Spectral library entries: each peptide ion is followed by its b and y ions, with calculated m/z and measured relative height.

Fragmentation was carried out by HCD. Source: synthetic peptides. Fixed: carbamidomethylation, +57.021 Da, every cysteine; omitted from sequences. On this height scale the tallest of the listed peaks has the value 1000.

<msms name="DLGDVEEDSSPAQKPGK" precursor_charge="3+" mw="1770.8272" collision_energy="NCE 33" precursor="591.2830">
<x>147.113 204.134 229.118 286.140 301.187 363.219 401.167 429.282 500.235 507.764 557.341 572.286 636.807 686.341 725.430 743.855 772.365 812.462 899.495 1014.521 1143.564 1272.607</x>
<abundance>331 176 809 159 995 353 331 354 75 105 63 241 226 400 1000 106 834 186 196 189 212 94</abundance>
<ann>"y1" "y2" "b2" "b3" "y3" "y7^2" "b4" "y4" "b5" "y10^2" "y5" "y11^2" "y12^2" "y13^2" "y7" "y14^2" "y15^2" "y8" "y9" "y10" "y11" "y12"</ann>
</msms>

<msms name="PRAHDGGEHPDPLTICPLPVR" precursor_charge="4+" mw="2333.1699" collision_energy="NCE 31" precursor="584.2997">
<x>175.119 186.124 291.192 371.240 390.508 422.859 478.273 479.218 484.324 494.236 577.284 581.377 585.258 633.784 690.326 691.327 740.850 741.408 746.380 797.392 854.492 877.407 957.429 1169.508</x>
<abundance>86 19 85 221 70 34 49 52 58 57 61 1000 451 84 245 64 266 263 16 120 16 35 92 70</abundance>
<ann>"y1" "y3^2" "y5^2" "y3" "b11^3" "b12^3" "y8^2" "b9^2" "y4" "b14^3" "b5" "y5" "b11^2" "b12^2" "b13^2" "b7" "b14^2" "y6" "y20^3" "b15^2" "y7" "b16^2" "b9" "b11"</ann>
</msms>

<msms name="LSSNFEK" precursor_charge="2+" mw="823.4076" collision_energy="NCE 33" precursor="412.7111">
<x>147.113 201.123 276.155 423.224 537.267 549.267 624.299 711.331</x>
<abundance>1000 200 211 187 70 243 423 833</abundance>
<ann>"y1" "b2" "y2" "y3" "y4" "b5" "y5" "y6"</ann>
</msms>

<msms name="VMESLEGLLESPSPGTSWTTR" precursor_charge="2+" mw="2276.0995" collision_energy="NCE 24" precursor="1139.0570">
<x>560.275 689.317 746.339 859.423 859.423 905.448 972.507 1089.523 1089.532 1101.550 1176.564 1188.582 1305.607 1418.691 1588.797</x>
<abundance>127 124 118 413 413 343 239 1000 1000 282 826 158 743 545 309</abundance>
<ann>"b5" "b6" "b7" "b8" "y16^2" "y8" "b9" "y20^2" "y10" "b10" "y11" "b11" "y12" "y13" "y15"</ann>
</msms>

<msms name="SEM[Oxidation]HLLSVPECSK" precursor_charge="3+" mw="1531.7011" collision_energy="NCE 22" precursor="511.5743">
<x>147.113 217.082 307.634 310.639 360.173 364.176 394.175 407.692 457.226 501.176 523.218 585.303 614.260 620.271 658.820 719.339 723.342 727.344 806.371 814.376 913.445 919.455</x>
<abundance>2 16 10 722 34 48 28 89 78 11 32 2 49 1000 62 31 9 80 92 218 99 3</abundance>
<ann>"y1" "b2" "b5^2" "y5^2" "y6^2" "b6^2" "y3" "b7^2" "b8^2" "b4" "y4" "y10^2" "b5" "y5" "y11^2" "y6" "y12^2" "b6" "y7" "b7" "b8" "y8"</ann>
</msms>